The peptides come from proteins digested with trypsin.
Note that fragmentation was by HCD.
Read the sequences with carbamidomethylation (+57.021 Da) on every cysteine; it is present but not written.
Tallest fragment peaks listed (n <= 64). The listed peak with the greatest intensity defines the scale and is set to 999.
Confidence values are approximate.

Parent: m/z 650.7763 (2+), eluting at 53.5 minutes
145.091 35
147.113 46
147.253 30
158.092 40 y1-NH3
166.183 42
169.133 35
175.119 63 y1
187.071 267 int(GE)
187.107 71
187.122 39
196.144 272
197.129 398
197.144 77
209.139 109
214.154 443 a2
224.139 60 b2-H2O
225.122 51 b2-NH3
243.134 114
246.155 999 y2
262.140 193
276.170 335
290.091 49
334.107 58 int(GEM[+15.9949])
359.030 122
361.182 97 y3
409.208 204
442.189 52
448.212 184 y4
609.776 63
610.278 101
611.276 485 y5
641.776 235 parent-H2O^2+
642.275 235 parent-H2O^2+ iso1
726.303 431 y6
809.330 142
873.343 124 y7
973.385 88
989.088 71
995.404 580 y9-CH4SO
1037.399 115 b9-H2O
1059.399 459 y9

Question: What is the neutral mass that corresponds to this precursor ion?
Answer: 1299.538 Da; that is (m/z − 1.00728) times 2.

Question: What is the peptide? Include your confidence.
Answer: {"QIGEM[+15.9949]DYSDAR": 0.99}

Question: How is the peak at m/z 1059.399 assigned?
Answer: Identity of m/z 1059.399: y9 - the last 9 residues (GEMDYSDAR), charge 1+.

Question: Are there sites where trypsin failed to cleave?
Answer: Missed sites: 0.